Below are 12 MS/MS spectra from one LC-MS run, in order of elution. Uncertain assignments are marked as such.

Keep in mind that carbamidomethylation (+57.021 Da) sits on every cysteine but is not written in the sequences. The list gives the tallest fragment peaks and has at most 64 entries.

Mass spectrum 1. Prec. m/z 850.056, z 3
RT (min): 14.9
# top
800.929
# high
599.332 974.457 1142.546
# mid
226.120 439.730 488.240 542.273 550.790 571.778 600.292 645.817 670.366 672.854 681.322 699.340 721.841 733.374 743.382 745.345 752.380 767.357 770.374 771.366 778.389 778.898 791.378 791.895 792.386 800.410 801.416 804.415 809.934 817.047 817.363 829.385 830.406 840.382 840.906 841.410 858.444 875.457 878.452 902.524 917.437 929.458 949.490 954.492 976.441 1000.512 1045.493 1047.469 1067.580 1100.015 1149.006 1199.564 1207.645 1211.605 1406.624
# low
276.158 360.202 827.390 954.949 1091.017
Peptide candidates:
1. RSTAGS[Phospho]PPAAAGSGTGPAGSCAPAAGAGR, probability 70%
2. RS[Phospho]TAGSPPAAAGSGTGPAGSCAPAAGAGR, probability 10%
3. RST[Phospho]AGSPPAAAGSGTGPAGSCAPAAGAGR, probability 5%
Same sequence; the site is what is uncertain.
Neutral mass: 2547.146 Da
Identified fragments for the leading candidate:
int(GPA): 226.120
y4+: 360.202
b10-H3PO4++: 439.730
b6-H3PO4+: 542.273
y13++: 571.778
y7+: 599.332
y14++: 600.292
y8+: 670.366
y9+: 830.406
b10-H3PO4+: 878.452
y10+: 917.437
b11-H3PO4+: 949.490
y23++: 954.949
y11+: 974.457
b10+: 976.441
y12+: 1045.493
b11+: 1047.469
y13+: 1142.546
y14+: 1199.564
b16+: 1406.624

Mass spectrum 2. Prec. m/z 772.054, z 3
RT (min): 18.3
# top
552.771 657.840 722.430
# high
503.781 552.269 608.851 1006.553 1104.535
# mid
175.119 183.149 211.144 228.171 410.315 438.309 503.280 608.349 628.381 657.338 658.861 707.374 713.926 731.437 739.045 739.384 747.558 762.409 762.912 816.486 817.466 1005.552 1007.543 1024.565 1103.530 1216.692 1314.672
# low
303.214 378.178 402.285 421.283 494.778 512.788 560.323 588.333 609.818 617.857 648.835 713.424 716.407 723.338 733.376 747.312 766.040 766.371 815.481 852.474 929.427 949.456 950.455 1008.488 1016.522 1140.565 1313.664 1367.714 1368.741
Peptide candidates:
1. IATS[Phospho]NSRQIFNNATQTSRPK, probability 35%
2. IAT[Phospho]SNSRQIFNNATQTSRPK, probability 15%
3. another sequence or form, probability 50%
Same sequence; the site is what is uncertain.
Neutral mass: 2313.140 Da
Identified fragments for the leading candidate:
y6+: 716.407
parent-H3PO4+++: 739.384
parent-H2O+++: 766.040
parent-NH3+++: 766.371
y7+: 817.466
y18-H3PO4++: 1016.522

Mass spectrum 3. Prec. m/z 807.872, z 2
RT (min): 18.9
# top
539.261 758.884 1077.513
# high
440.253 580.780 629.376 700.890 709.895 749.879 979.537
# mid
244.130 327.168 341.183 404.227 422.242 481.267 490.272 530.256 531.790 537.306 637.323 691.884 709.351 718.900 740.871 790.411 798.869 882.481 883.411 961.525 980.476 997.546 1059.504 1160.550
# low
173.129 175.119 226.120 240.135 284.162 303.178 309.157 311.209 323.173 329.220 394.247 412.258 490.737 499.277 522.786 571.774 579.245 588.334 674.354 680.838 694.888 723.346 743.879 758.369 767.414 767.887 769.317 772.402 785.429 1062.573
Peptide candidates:
1. VGSLT[Phospho]PPSS[Phospho]PKTQR, probability 80%
2. VGSLT[Phospho]PPS[Phospho]SPKTQR, probability 15%
Same sequence; the site is what is uncertain.
Neutral mass: 1613.729 Da
Identified fragments for the leading candidate:
y1+: 175.119
b3-H2O+: 226.120
b3+: 244.130
y2+: 303.178
y3+: 404.227
b5-H3PO4+: 440.253
y9-H3PO4++: 490.272
y8++: 490.737
y9-H2O++: 530.256
b6-H3PO4+: 537.306
y9++: 539.261
y10-H3PO4++: 580.780
y5+: 629.376
y11-H3PO4++: 637.323
y12-H3PO4++: 680.838
y13-H3PO4++: 709.351
parent-H3PO4++: 758.884
y7-H3PO4+: 785.429
parent-H2O++: 798.869
y8-H3PO4+: 882.481
y7+: 883.411
y9-H3PO4+: 979.537
y9-H2O+: 1059.504
y9+: 1077.513
y10-H3PO4+: 1160.550

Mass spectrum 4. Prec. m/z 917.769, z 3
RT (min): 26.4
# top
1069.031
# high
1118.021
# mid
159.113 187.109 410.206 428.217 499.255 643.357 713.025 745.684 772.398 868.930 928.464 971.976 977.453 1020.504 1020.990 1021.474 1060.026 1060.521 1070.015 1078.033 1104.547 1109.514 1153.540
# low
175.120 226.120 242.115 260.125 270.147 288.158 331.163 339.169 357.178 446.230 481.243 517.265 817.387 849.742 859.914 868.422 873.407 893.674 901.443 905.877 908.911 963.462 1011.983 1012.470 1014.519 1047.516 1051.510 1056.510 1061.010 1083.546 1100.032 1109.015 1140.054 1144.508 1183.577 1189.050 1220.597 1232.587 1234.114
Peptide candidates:
1. SVTSAAPPSPATTHQHS[Phospho]LEEPSNGIR, probability 95%
Formula: C112H180N35O44P | Backbone bonds with an ion: 11 of 25 | Neutral mass: 2750.285 Da | Stretches of unproven order: S1-V2, P7-S9, P10-S17, P21-I25
Identified fragments:
a2+: 159.113
y1+: 175.120
b2+: 187.109
int(TSA-H2O): 242.115
int(TSA): 260.125
b3-H2O+: 270.147
b3+: 288.158
int(TSAA): 331.163
b4-H2O+: 357.178
b5-H2O+: 428.217
b5+: 446.230
b6-H2O+: 499.255
b6+: 517.265
y6+: 643.357
y7+: 772.398
y8+: 901.443
y17-H3PO4++: 928.464
y18-H3PO4++: 971.976
y17++: 977.453
y9+: 1014.519
y19-H3PO4++: 1020.504
y20-H3PO4++: 1069.031
y10-H3PO4+: 1083.546
y21-H3PO4++: 1104.547
y20-H2O++: 1109.015
y20-NH3++: 1109.514
y20++: 1118.021
y21++: 1153.540
y22++: 1189.050
y11-H3PO4+: 1220.597
y23++: 1232.587
y24-H3PO4++: 1234.114

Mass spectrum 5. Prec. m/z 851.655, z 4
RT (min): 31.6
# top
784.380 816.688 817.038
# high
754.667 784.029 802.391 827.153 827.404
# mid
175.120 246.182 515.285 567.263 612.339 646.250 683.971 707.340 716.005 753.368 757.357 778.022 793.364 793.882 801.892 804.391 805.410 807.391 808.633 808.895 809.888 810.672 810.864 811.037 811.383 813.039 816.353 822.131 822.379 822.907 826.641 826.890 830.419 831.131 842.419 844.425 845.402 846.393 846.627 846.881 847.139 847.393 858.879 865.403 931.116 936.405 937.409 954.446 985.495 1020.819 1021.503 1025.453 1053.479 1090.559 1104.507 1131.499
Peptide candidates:
1. ATAAEVLKHQEETAHAPGQPLHCSTGS[Phospho]PGDVK, probability 35%
2. ATAAEVLKHQEETAHAPGQPLHCS[Phospho]TGSPGDVK, probability 15%
3. ATAAEVLKHQEETAHAPGQPLHCST[Phospho]GSPGDVK, probability 5%
4. another sequence or form, probability 45%
Same sequence; the site is what is uncertain.
Neutral mass: 3402.591 Da
Identified fragments for the leading candidate:
y2+: 246.182
y5+: 515.285
y30++++: 808.633
y16-H3PO4++: 809.888
parent-H3PO4++++: 827.153
parent-H3PO4++++ isotope: 827.404
b16++: 844.425
y17-H3PO4++: 845.402
parent-H2O++++: 847.139
parent-NH3++++: 847.393
y16++: 858.879
y26+++: 954.446
b19++: 985.495
b30+++: 1053.479
b21++: 1090.559

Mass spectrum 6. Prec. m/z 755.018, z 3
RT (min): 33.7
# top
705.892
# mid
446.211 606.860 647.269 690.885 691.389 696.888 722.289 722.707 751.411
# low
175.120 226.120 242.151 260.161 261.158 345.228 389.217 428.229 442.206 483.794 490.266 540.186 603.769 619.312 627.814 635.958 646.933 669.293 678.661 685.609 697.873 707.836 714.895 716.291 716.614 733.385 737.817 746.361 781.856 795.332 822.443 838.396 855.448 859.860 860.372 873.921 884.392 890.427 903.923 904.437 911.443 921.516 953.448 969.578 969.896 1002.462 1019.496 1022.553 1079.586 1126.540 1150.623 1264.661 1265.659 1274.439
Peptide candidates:
1. KRQPEFS[Phospho]PSSQCPSAHVQL, probability 90%
Formula: C93H148N29O33PS | Backbone bonds with an ion: 5 of 18 | Neutral mass: 2262.032 Da | Stretches of unproven order: K1-S9, S10-Q11, P13-A15, H16-V17, Q18-L19
Identified fragments:
y2-H2O+: 242.151
y2+: 260.161
b7-H3PO4++: 428.229
b10-H2O++: 603.769
b11-H3PO4++: 627.814
b12-H3PO4++: 707.836
y7+: 751.411
b7-H3PO4+: 855.448
b15++: 884.392
b16-H3PO4++: 903.923
y8+: 911.443
b17-H3PO4++: 953.448
b17++: 1002.462
y10+: 1126.540

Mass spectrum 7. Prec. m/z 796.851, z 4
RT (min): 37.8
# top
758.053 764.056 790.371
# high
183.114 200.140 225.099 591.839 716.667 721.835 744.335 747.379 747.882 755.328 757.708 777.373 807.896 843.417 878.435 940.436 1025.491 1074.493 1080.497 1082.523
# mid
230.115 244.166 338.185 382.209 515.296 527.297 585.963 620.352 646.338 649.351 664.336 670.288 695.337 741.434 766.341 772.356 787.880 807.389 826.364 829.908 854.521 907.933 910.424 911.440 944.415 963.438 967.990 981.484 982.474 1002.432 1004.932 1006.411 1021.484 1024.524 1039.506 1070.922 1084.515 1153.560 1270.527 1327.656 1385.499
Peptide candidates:
1. DKAHHPLSGS[Phospho]PEENSSTATM[Oxidation]AYMMATPAR, probability 35%
2. DKAHHPLS[Phospho]GSPEENSSTATM[Oxidation]AYMMATPAR, probability 10%
3. another sequence or form, probability 55%
Same sequence; the site is what is uncertain.
Neutral mass: 3183.375 Da
Identified fragments for the leading candidate:
y5+: 515.296
y6+: 646.338
parent-H3PO4++++: 772.356
y7+: 777.373
y8+: 940.436
b19-H2O++: 1004.932

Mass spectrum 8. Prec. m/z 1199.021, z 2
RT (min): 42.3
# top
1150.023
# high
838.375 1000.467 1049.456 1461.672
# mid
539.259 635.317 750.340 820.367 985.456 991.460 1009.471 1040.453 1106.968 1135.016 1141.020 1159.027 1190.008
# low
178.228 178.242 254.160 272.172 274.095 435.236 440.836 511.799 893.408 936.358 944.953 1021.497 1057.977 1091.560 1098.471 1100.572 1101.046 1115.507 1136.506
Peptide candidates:
1. SPDPERSS[Phospho]PPMLSADDAEYPR, probability 85%
2. another sequence or form, probability 15%
Formula: C97H150N27O40PS | Backbone bonds with an ion: 7 of 20 | Neutral mass: 2396.027 Da | Stretches of unproven order: S1-P2, P4-S8, P9-D15, A17-E18, P20-R21
Identified fragments:
y2-H2O+: 254.160
y2+: 272.172
y3+: 435.236
y5+: 635.317
y6+: 750.340
b8-H3PO4+: 838.375
y18-H3PO4++: 1000.467
y18-H2O++: 1040.453
y18++: 1049.456
y19-H3PO4++: 1057.977
y19++: 1106.968
parent-H3PO4++: 1150.023
parent-H2O++: 1190.008
y13+: 1461.672

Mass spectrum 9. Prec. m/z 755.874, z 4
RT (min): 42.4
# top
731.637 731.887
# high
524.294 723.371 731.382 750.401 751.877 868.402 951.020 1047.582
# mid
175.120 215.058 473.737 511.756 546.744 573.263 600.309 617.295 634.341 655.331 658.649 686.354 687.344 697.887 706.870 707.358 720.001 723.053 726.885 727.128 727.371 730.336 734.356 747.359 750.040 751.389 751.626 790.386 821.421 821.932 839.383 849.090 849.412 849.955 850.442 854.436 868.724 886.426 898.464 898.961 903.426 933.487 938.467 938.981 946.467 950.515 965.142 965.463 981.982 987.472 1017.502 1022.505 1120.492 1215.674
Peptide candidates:
1. KS[Phospho]QESLTEHPSEMLKPAPSISSISQTK, probability 40%
2. KSQES[Phospho]LTEHPSEMLKPAPSISSISQTK, probability 35%
3. KSQESLT[Phospho]EHPSEMLKPAPSISSISQTK, probability 10%
Same sequence; the site is what is uncertain.
Neutral mass: 3019.467 Da
Identified fragments for the leading candidate:
b9-H3PO4++: 511.756
y10++: 524.294
y18+++: 634.341
b6-H3PO4+: 655.331
b17+++: 658.649
b19+++: 720.001
y20+++: 723.053
parent-H3PO4++++: 731.382
parent-H3PO4++++ isotope: 731.637
parent-H3PO4++++ 2nd isotope: 731.887
y7+: 750.401
parent-H2O++++: 751.389
parent-NH3++++: 751.626
parent-NH3++++ isotope: 751.877
b14-H3PO4++: 790.386
b14++: 839.383
y16-H2O++: 849.955
y16-NH3++: 850.442
b15-H3PO4++: 854.436
b15++: 903.426
y9-NH3+: 933.487
b17-H3PO4++: 938.467
y9+: 950.515
y18++: 951.020
b17++: 987.472
b9-H3PO4+: 1022.505
y10+: 1047.582
b9+: 1120.492
y12+: 1215.674

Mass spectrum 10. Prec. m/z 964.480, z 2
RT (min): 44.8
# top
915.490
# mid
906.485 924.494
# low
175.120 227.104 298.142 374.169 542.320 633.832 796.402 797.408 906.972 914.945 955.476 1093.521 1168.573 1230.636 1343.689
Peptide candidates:
1. SSQALLSQLYQS[Phospho]PNRR, probability 75%
2. SSQALLS[Phospho]QLYQSPNRR, probability 15%
Same sequence; the site is what is uncertain.
Neutral mass: 1926.945 Da
Identified fragments for the leading candidate:
y1+: 175.120
b4+: 374.169
y4+: 542.320
b8-H2O+: 797.408
parent-H3PO4++: 915.490
parent-H2O++: 955.476
y10-H3PO4+: 1230.636

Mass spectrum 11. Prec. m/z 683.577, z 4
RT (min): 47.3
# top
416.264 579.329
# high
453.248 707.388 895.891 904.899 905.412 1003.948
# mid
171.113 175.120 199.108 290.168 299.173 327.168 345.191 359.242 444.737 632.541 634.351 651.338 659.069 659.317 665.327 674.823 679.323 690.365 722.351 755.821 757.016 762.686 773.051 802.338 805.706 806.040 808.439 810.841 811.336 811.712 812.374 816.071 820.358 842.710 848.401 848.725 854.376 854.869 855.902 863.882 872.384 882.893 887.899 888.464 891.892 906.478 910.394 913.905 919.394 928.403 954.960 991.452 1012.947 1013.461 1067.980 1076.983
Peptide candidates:
1. GLQFGSSFQRHS[Phospho]EPSTPTQYGALR, probability 40%
2. GLQFGS[Phospho]SFQRHSEPSTPTQYGALR, probability 30%
3. GLQFGSS[Phospho]FQRHSEPSTPTQYGALR, probability 20%
Same sequence; the site is what is uncertain.
Neutral mass: 2730.279 Da
Identified fragments for the leading candidate:
b2+: 171.113
y1+: 175.120
int(TP): 199.108
y5++: 290.168
b3+: 299.173
int(PTQ): 327.168
y3+: 359.242
y4+: 416.264
y8-NH3++: 444.737
y8++: 453.248
y5+: 579.329
y12-H2O++: 651.338
b7-H2O+: 659.317
parent-NH3++++: 679.323
y6-NH3+: 690.365
y6+: 707.388
b13-H3PO4++: 722.351
y20+++: 762.686
y7+: 808.439
y21+++: 811.712
y14++: 812.374
b15-H2O++: 854.376
b15-NH3++: 854.869
y8-NH3+: 888.464
b16-H2O++: 904.899
b16++: 913.905
b18-H2O++: 1003.948
b18++: 1012.947
b19-H2O++: 1067.980
b19++: 1076.983

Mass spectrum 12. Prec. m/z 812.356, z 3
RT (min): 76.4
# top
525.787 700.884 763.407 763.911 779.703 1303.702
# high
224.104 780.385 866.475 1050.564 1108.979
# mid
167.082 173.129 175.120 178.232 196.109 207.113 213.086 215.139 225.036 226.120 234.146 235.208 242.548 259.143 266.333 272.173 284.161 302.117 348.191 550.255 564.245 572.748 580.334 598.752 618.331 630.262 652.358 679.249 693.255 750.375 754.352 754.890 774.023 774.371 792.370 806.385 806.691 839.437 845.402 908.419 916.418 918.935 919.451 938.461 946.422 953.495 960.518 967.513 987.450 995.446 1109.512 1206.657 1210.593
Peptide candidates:
1. FSEHFS[Phospho]IHCCPPFTFLNSK, probability 98%
Formula: C108H152N27O32PS2 | Backbone bonds with an ion: 6 of 18 | Neutral mass: 2434.046 Da | Stretches of unproven order: F1-I7, H8-C9, P12-L16, S18-K19
Identified fragments:
a2+: 207.113
y2+: 234.146
y3+: 348.191
y9++: 525.787
b9-H3PO4++: 564.245
b5-H2O+: 630.262
b10++: 693.255
y12++: 754.352
parent-H3PO4+++: 779.703
parent-NH3+++: 806.691
y7-NH3+: 839.437
y14-H3PO4++: 845.402
y15-H3PO4++: 918.935
y8+: 953.495
y16-H3PO4++: 987.450
b16-H3PO4++: 995.446
y9+: 1050.564
y10+: 1210.593

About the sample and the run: The origin of the sample is Mus musculus. Experimental condition: strain: C57; material: sensorimotor cortex homogenate; treatment: alpha-synuclein preformed fibrils; time: 3 months post-injection; extract: phosphopeptide enrichment (PolyMAC). Protein cleavage by trypsin. MS instrument: Orbitrap Fusion Lumos | fragmentation: HCD.